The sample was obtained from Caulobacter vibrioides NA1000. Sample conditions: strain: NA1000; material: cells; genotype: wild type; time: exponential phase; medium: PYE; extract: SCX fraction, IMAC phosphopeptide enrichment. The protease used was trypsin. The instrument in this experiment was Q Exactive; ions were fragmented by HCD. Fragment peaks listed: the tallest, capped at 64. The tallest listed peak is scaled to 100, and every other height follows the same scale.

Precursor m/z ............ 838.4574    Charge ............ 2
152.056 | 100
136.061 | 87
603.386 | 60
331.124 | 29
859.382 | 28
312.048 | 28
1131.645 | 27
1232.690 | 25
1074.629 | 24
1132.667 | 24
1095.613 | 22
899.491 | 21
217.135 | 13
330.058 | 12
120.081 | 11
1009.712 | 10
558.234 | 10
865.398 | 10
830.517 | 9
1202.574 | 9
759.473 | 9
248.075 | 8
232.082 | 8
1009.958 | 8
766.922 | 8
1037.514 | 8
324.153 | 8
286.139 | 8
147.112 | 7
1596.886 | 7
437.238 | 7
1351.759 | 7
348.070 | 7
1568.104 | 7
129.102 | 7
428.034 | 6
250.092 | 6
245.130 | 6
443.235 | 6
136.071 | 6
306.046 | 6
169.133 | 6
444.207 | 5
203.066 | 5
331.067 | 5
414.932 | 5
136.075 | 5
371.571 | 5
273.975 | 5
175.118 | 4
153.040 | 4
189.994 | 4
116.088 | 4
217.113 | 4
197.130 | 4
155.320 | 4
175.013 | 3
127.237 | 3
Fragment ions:
* 147.112 = y1
* 603.386 = y5
* 759.473 = y7
* 830.517 = y8
* 1074.629 = y10
* 1131.645 = y11
* 1232.690 = y12
* 203.066 = b2
* 331.124 = b3
* 444.207 = b4
* 129.102 = y1-H2O
* 120.081 = immonium F
Best match: SDQLTGPFAGVPFLVK 99%
Chemical formula: C79H122N18O22
Precursor error: +1.3 ppm
Intensity explained: 28%
Bonds covered: 9 of 15
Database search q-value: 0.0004
Protein: Amidase family protein (CCNA_01384, A0A0H3C7T1)
Position in protein: 87-102
Order not shown by the fragments: S1-D2, P7-F8, G10-V11, P12-V15